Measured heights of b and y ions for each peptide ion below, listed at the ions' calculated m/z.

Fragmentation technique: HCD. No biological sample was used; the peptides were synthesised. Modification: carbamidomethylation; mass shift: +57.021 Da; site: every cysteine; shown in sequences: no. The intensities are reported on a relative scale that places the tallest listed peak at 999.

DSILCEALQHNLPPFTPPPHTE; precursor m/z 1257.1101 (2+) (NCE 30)
'1491.726','10' b13
'1483.733','22' y13
'1394.673','209' b12
'1346.674','30' y12
'1281.589','85' b11
'1232.631','27' y11
'1199.597','32' y21^2
'1183.583','32' b21^2
'1167.546','54' b10
'1156.081','8' y20^2
'1133.060','28' b20^2
'1119.547','401' y10
'1099.539','22' y19^2
'1042.997','22' y18^2
'1030.487','24' b9
'1022.494','52' y9
'967.477','11' b17^2
'962.981','8' y17^2
'902.429','37' b8
'898.460','19' y16^2
'862.941','7' y15^2
'789.345','63' b7
'778.373','68' y7
'718.308','22' b6
'697.840','9' b12^2
'677.325','999' y6
'589.265','13' b5
'580.273','244' y5
'483.220','85' y4
'429.234','50' b4
'386.167','28' y3
'316.150','28' b3

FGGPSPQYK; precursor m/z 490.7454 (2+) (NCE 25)
'833.415','999' y8
'776.394','671' y7
'719.372','435' y6
'671.315','56' b7
'622.320','223' y5
'543.256','4' b6
'535.287','403' y4
'446.203','50' b5
'438.235','18' y3
'417.211','66' y8^2
'388.701','660' y7^2
'360.190','537' y6^2
'359.171','12' b4
'311.663','21' y5^2
'310.176','146' y2
'268.147','3' y4^2
'262.119','333' b3
'205.097','557' b2
'147.113','125' y1

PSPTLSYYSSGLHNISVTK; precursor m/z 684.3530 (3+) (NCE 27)
'1555.775','13' y14
'1468.743','11' y13
'1305.680','35' y12
'1142.616','53' y11
'1055.584','32' y10
'968.552','36' y9
'933.983','999' y17^2
'885.457','123' y16^2
'834.933','118' y15^2
'809.399','17' b15^2
'798.447','69' y7
'778.391','167' y14^2
'746.372','17' b7
'734.875','55' y13^2
'661.388','42' y6
'653.344','56' y12^2
'571.812','25' y11^2
'547.345','15' y5
'528.296','13' y10^2
'496.277','30' b5
'434.261','47' y4
'399.727','22' y7^2
'383.193','31' b4
'347.229','20' y3
'282.145','27' b3
'248.160','63' y2
'185.092','328' b2
'147.113','51' y1

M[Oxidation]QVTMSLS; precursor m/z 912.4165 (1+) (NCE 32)
'694.290','31' b6
'607.258','58' b5
'476.217','297' b4
'375.170','919' b3
'276.101','999' b2
'219.134','20' y2

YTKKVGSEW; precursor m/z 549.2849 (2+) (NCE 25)
'934.499','278' y8
'893.473','553' b8
'833.452','970' y7
'764.430','125' b7
'705.357','468' y6
'677.398','73' b6
'620.377','276' b5
'577.262','164' y5
'521.308','174' b4
'478.193','122' y4
'467.753','999' y8^2
'447.240','972' b8^2
'421.172','47' y3
'417.229','654' y7^2
'393.213','82' b3
'334.140','82' y2
'265.118','711' b2
'205.097','799' y1

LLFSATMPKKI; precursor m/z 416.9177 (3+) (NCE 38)
'1022.570','26' y9
'875.502','187' y8
'788.470','90' y7
'717.433','97' y6
'616.385','132' y5
'568.331','10' y10^2
'485.345','999' y4
'438.255','16' y8^2
'394.739','18' y7^2
'388.292','194' y3
'359.220','29' y6^2
'308.696','14' y5^2
'260.197','878' y2
'227.175','134' b2
'132.102','81' y1

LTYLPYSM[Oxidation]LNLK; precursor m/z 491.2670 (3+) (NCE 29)
'1094.591','36' y9
'981.507','583' y8
'884.455','125' y7
'721.391','114' y6
'547.799','71' y9^2
'491.257','999' y8^2
'487.324','65' y4
'378.202','110' b3
'374.240','28' y3
'361.199','32' y6^2
'260.197','39' y2
'244.166','119' y4^2
'215.139','398' b2
'147.113','150' y1

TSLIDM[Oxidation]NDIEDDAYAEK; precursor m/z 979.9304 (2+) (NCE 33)
'1657.690','97' y14
'1544.606','781' y13
'1429.579','275' y12
'1282.543','537' y11
'1168.500','496' y10
'1053.474','552' y9
'940.389','999' y8
'906.387','95' b8
'811.347','571' y7
'715.293','91' y12^2
'696.320','415' y6
'581.293','569' y5
'530.282','109' b5
'510.256','542' y4
'415.255','189' b4
'347.193','806' y3
'302.171','979' b3
'276.155','305' y2
'189.087','472' b2
'147.113','435' y1

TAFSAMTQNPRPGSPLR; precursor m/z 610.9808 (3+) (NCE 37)
'865.444','16' y16^2
'829.925','624' y15^2
'756.391','999' y14^2
'712.875','548' y13^2
'677.356','462' y12^2
'626.362','253' y6
'611.836','349' y11^2
'561.312','105' y10^2
'497.283','67' y9^2
'440.262','163' y8^2
'385.256','50' y3
'320.160','40' b3
'175.119','338' y1
'173.092','318' b2

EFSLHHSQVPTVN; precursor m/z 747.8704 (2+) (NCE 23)
'1362.680','21' b12
'1263.612','43' b11
'1218.623','11' y11
'1162.564','12' b10
'1131.591','8' y10
'1065.511','999' b9
'1018.506','29' y9
'966.443','96' b8
'881.448','17' y8
'838.384','19' b7
'751.352','34' b6
'744.389','12' y7
'683.349','14' y12^2
'681.844','574' b12^2
'632.309','236' b11^2
'614.293','91' b5
'609.815','31' y11^2
'581.786','39' b10^2
'533.259','85' b9^2
'529.298','59' y5
'483.725','9' b8^2
'430.230','928' y4
'364.150','9' b3
'333.177','14' y3
'277.118','8' b2
'232.129','85' y2
'133.061','22' y1

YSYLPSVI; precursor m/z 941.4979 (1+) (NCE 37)
'415.255','600' y4
'414.166','215' b3
'318.202','124' y3
'251.103','999' b2
'231.170','630' y2
'132.102','127' y1

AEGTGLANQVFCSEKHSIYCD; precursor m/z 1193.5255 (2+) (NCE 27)
'1445.582','538' y11
'1298.514','405' y10
'1138.483','399' y9
'1127.007','467' b20^2
'1093.486','948' y19^2
'1088.537','206' b11
'1064.975','196' y18^2
'1046.991','999' b19^2
'1014.451','234' y17^2
'965.460','910' b18^2
'941.469','426' b10
'929.398','237' y15^2
'922.409','596' y7
'908.918','208' b17^2
'893.880','155' y14^2
'842.400','178' b9
'794.314','388' y6
'529.262','163' b6
'457.139','430' y3
'294.075','212' y2